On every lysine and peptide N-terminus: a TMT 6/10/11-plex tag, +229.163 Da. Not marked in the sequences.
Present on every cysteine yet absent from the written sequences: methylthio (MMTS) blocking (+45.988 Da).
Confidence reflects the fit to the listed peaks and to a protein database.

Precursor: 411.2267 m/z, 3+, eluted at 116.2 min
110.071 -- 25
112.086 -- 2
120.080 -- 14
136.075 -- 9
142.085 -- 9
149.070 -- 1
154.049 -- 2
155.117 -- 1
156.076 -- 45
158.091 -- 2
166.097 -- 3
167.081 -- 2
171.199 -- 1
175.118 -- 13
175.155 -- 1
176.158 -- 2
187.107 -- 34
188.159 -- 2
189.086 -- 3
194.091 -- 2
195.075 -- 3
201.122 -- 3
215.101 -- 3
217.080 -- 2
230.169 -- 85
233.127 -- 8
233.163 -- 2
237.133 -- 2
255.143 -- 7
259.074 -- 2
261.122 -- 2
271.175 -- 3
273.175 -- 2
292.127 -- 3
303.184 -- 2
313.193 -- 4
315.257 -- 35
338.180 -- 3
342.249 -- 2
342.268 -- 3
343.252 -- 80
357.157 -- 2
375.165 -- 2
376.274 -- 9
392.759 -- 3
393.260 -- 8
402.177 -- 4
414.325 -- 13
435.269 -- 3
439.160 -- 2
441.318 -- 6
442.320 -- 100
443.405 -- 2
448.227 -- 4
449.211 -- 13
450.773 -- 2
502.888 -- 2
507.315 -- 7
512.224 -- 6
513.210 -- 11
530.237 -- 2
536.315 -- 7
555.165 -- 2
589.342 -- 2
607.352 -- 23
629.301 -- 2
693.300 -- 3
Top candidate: LVPYQM[Oxidation]VH
Confidence: 99%
Mods: oxidation on M6
Chemical formula: C54[13C]4H91N12[15N]O14S
Monoisotopic mass: 1230.6634 Da
Error: -4.1 ppm
Matched intensity: 67%
Cleavages seen: 7 of 7
From protein: Cytochrome c oxidase subunit 5B, mitochondrial (Cox5b, P12075)
Protein's organism: Rattus norvegicus
Neutral mass: 1230.658 Da
Stretches of unproven order: none
Labelled peaks:
442.320 b2
230.169 whole tag
343.252 b1
156.076 y1
315.257 a1
110.071 Imm-H
414.325 a2
513.210 y4-NH3
136.075 Imm-Y
233.127 internal-PY-CO
255.143 y2
512.224 y4-H2O
402.177 y3
292.127 internal-YQ
693.300 y5
338.180 y3-CH4SO
629.301 y5-CH4SO
530.237 y4
237.133 y2-H2O
375.165 internal-QM[Oxidation]V
439.160 internal-YQM[Oxidation]
261.122 internal-PY

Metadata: Organisms in this study: Mus musculus and Rattus norvegicus. Proteins were digested with trypsin. Spectra were acquired on Q Exactive HF.